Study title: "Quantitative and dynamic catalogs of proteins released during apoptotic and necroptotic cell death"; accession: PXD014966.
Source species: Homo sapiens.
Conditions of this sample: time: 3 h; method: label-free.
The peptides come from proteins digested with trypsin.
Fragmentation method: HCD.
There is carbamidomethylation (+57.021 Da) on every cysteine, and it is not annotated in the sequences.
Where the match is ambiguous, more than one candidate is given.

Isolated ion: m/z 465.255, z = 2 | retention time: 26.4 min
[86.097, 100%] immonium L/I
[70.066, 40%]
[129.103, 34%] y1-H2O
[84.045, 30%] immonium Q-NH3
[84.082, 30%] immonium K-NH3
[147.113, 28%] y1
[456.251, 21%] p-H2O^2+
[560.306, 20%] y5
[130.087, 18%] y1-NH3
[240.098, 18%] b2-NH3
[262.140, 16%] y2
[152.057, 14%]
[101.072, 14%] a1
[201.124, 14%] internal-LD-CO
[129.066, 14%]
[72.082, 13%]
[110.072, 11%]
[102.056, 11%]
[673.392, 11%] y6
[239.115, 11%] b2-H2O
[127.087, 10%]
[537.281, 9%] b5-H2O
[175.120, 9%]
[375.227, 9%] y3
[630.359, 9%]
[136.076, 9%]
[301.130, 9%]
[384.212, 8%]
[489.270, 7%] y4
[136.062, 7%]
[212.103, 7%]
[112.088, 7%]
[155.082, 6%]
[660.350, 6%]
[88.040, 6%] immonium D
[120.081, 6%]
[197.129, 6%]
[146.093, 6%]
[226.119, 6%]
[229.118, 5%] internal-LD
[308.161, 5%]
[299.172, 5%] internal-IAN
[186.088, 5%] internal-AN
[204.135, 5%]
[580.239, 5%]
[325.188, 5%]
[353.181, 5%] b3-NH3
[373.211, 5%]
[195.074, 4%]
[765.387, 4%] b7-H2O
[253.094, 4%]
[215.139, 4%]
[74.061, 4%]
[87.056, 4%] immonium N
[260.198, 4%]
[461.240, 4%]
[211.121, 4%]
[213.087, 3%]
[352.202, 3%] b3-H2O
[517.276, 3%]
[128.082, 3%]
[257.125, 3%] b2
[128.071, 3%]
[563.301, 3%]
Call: QQIANLDK [firm]
Calculated mass: 928.4978 Da
Matched intensity: 60%
Backbone bonds with an ion: 6 of 7
Measured neutral mass: 928.495 Da